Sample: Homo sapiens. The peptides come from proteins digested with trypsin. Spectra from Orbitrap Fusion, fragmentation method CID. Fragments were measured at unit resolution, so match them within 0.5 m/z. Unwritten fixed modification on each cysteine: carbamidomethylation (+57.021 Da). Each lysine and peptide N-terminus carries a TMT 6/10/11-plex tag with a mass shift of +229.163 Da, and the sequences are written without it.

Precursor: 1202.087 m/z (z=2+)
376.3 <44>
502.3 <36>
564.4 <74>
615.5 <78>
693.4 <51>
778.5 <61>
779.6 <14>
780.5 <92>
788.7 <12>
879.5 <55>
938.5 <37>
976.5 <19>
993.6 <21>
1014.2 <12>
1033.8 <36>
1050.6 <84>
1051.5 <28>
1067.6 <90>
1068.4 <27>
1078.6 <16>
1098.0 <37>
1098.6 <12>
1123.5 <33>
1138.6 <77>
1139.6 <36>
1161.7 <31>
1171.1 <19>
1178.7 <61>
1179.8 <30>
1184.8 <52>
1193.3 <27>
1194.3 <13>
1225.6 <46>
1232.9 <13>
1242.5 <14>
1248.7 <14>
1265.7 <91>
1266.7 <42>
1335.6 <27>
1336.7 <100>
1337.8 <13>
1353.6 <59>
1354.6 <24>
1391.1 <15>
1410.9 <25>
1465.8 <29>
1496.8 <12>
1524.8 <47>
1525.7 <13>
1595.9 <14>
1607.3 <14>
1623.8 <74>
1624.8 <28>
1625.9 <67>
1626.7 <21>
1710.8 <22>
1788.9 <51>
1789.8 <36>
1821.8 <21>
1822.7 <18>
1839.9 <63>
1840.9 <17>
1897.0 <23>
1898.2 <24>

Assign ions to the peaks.
- y1, 376.3
- y3, 564.4
- y4, 693.4
- y5, 780.5
- y6, 879.5
- y7, 993.6
- y8, 1050.6
- y9, 1178.7
- y10, 1265.7
- y11, 1336.7
- y12, 1465.8
- y13, 1625.9
- y14, 1788.9
- b3, 502.3
- b4, 615.5
- b5, 778.5
- b6, 938.5
- b7, 1067.6
- b8, 1138.6
- b9, 1225.6
- b10, 1353.6
- b12, 1524.8
- b13, 1623.8
- b14, 1710.8
- b15, 1839.9
- b16, 1897.0
- y7-17, 976.5
- y10-17, 1248.7
- b15-18, 1821.8
- a12, 1496.8
- precursor-18^2+, 1193.3
- b5 M+1, 779.6
- y8 M+1, 1051.5
- b7 M+1, 1068.4
- b8 M+1, 1139.6
- y9 M+1, 1179.8
- y10 M+1, 1266.7
- y11 M+1, 1337.8
- b10 M+1, 1354.6
- b12 M+1, 1525.7
- b13 M+1, 1624.8
- y13 M+1, 1626.7
- y14 M+1, 1789.8
- b15-18 M+1, 1822.7
- b15 M+1, 1840.9

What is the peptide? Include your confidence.
GTNIYCEASQGNVSEGMK
Estimated probability: 99%